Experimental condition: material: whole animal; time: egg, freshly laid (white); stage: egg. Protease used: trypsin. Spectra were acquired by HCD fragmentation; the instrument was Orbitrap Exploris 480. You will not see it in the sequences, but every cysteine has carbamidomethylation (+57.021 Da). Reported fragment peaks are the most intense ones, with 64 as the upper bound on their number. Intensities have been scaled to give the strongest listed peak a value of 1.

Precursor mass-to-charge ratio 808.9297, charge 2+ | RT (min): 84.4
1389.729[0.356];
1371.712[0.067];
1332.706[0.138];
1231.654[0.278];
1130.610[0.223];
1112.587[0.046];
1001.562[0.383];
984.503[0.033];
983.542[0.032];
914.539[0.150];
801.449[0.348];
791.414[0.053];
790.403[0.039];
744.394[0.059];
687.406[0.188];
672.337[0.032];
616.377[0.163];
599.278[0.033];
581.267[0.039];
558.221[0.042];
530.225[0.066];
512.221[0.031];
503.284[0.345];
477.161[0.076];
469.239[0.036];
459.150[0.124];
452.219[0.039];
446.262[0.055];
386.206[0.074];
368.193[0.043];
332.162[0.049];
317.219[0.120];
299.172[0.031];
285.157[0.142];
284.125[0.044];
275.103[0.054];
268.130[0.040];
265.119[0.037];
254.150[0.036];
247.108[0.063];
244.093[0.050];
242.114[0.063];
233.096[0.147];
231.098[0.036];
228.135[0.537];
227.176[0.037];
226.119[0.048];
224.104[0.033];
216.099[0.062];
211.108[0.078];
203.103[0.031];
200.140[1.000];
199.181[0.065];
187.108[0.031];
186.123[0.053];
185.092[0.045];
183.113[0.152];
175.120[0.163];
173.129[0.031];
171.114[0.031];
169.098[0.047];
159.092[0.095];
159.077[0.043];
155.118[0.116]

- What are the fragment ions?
  int GT at 159.077, int LG at 171.114, int TT-H2O at 185.092, a2 at 200.140, int TT at 203.103, b2-NH3 at 211.108, b2 at 228.135, int TE at 231.098, int GEG at 244.093, b3-NH3 at 268.130, b3 at 285.157, int INA at 299.172, y3 at 317.219, b4-H2O at 368.193, b4 at 386.206, y4 at 446.262, b5-H2O at 469.239, y5 at 503.284, y7 at 687.406, y8 at 801.449, y9 at 914.539, y10 at 1001.562, y11 at 1130.610, y12 at 1231.654, y13 at 1332.706, y14-H2O at 1371.712, y14 at 1389.729

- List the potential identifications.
  NLGTTESINALGEGLK
Conf.: secure, 99%

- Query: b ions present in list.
  b2, b3 and b4.

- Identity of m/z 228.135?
  You are looking at b2 at m/z 228.135, which corresponds to the first 2 residues (NL), charge 1+.

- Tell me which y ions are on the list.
  y3, y4, y5, y7, y8, y9, y10, y11, y12, y13 and y14.